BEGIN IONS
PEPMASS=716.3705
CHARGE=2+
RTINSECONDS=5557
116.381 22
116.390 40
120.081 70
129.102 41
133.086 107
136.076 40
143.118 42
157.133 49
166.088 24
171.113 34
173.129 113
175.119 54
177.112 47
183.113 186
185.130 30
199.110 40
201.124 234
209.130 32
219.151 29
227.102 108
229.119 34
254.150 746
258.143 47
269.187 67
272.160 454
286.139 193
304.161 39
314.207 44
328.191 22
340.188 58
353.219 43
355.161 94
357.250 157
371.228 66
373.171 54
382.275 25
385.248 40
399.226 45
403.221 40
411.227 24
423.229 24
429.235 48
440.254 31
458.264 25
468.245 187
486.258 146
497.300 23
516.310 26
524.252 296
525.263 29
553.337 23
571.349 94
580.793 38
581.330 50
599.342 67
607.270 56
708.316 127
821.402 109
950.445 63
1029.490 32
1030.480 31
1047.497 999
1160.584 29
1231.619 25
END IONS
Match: LSALPELTSSEER
ID confidence: near certain, 99%
PTMs: none
Backbone bonds with an ion: 9 of 12
Species: Marchantia polymorpha
Observed mass: 1430.726 Da
Stretches of unproven order: L1-S2, S9-E11
Annotation:
internal-AL-CO: 157.133
a2: 173.129
y1: 175.119
b2-H2O: 183.113
internal-AL: 185.130
internal-PE-CO: 199.110
b2: 201.124
internal-PE: 227.102
b3-H2O: 254.150
b3: 272.160
y2: 304.161
internal-LPE: 340.188
a4: 357.250
b4: 385.248
internal-ALPE: 411.227
y9++: 524.252
y10++: 580.793
y5: 607.270
y6: 708.316
y7: 821.402
y8: 950.445
y9-H2O: 1029.490
y9-NH3: 1030.480
y9: 1047.497
y10: 1160.584
y11: 1231.619

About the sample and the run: The sample was obtained from Marchantia polymorpha. Protease: trypsin. Acquisition details: instrument Q Exactive, fragmentation HCD.